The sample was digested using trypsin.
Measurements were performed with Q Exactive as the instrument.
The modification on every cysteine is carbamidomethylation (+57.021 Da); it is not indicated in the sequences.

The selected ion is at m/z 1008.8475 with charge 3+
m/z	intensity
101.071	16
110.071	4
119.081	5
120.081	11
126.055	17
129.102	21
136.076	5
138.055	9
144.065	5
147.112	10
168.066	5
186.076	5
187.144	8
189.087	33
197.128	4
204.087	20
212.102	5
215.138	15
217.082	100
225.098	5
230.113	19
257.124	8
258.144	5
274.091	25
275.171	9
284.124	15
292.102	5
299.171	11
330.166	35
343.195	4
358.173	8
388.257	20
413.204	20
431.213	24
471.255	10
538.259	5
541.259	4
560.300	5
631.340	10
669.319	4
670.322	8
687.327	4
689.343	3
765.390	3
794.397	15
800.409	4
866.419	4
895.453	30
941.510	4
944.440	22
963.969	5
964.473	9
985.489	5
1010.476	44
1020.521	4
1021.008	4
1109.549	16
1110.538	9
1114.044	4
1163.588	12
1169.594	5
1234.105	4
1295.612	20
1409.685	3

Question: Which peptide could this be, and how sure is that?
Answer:
* SELTQQLNALFQDKLGEVN[Deamidated]TYAGDLQK, 99%

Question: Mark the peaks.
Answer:
imm. Q: 101.07
imm. F: 120.08
y(1)-H2O: 129.10
imm. Y: 136.08
y(1): 147.11
int. LT-CO: 187.14
a(2): 189.09
int. LT-H2O: 197.13
int. TQ-H2O: 212.10
int. LT: 215.14
b(2): 217.08
int. TQ: 230.11
int. QQ: 257.12
y(2)-NH3: 258.14
y(2): 275.17
int. LNA: 299.17
b(3): 330.17
int. LTQ: 343.20
int. TQQ: 358.17
y(3): 388.26
b(4)-H2O: 413.20
b(4): 431.21
int. LTQQ: 471.26
b(5)-H2O: 541.26
y(5): 560.30
y(6): 631.34
b(6)-H2O: 669.32
b(6): 687.33
y(7): 794.40
b(7): 800.41
y(8): 895.45
y(17)++: 963.97
y(17)++ iso1: 964.47
b(9): 985.49
y(9): 1010.48
y(18)++: 1020.52
y(10): 1109.55
y(21)++: 1169.59
y(12): 1295.61

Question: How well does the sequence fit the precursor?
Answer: Theoretical m/z = 1008.8435, thus error = +3.9 ppm.

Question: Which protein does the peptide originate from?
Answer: Apolipoprotein A-IV (APOA4, P06727), residues 52 to 78.

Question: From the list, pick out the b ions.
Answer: b2, b3, b4, b6, b7 and b9.